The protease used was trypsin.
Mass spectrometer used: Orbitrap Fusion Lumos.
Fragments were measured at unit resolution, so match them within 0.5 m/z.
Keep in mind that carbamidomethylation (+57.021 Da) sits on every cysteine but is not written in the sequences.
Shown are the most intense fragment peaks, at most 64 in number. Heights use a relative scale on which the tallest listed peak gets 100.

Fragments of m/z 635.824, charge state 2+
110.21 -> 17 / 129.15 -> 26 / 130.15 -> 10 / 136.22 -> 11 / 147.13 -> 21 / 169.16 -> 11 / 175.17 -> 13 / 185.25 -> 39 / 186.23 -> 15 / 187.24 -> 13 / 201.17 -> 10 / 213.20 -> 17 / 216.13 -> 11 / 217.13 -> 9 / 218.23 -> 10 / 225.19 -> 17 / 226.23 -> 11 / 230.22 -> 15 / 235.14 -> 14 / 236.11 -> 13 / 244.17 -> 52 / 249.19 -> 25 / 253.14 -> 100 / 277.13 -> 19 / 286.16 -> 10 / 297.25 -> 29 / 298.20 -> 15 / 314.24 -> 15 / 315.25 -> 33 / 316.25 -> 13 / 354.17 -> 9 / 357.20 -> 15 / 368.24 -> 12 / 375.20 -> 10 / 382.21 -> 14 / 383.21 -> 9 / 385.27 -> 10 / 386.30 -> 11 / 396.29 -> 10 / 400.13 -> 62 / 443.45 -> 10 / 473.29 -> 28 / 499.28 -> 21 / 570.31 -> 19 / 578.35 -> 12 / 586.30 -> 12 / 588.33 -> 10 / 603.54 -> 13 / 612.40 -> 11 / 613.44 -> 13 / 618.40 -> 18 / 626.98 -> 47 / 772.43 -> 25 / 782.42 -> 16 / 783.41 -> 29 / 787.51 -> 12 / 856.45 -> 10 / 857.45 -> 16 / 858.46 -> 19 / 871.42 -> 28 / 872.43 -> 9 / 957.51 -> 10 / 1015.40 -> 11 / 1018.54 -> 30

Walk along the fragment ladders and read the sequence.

The precursor ion at m/z 635.824 carries charge 2+, so its neutral mass is 1269.633 Da.

Start at 19.018 (water plus a proton) and follow the y series from the C-terminus:
y1 147.13: +128.11 = K/Q
y2 244.17: +97.04 = P
y4 473.29: +229.12 = a gap (could be D + N, or K/Q + T, in either order)
y5 588.33: +115.04 = D
y7 772.43: +184.10 = a gap (could be A + L/I, or P + S, in either order)
y8 871.42: +98.99 = V
y9 1018.54: +147.12 = F
The whole peptide (MH+) lies 252.10 above the last y ion, matching a gap (could be D + H, in either order)

b ladder, read from the N-terminal end, beginning with a proton (1.007):
b2 253.14: +252.13 = a gap (could be D + H, in either order)
b3 400.13: +146.99 = F
b4 499.28: +99.15 = V
b5 570.31: +71.03 = A

Across the two ladders, b 570.31 to the complement of y 588.33: 113.01 = L/I

These singly charged ions give only part of the sequence: [gap 252.13]FVALD[gap 229.12]P(K/Q). I and L are not distinguished.

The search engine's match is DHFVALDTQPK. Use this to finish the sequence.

252.13 = DH (calculated 252.086)
229.12 = TQ (calculated 229.106)
Peptide mass: 1269.635 Da (calculated).

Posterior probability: 0.99
Annotation: 110.21 is imm(H), 129.15 is y1-H2O, 147.13 is y1, 225.19 is a2, 235.14 is b2-H2O, 244.17 is y2, 253.14 is b2, 382.21 is b3-H2O, 400.13 is b3, 473.29 is y4, 499.28 is b4, 570.31 is b5, 578.35 is y10^2, 588.33 is y5, 626.98 is precursor-H2O^2, 772.43 is y7, 871.42 is y8, 872.43 is y8 iso1, 1018.54 is y9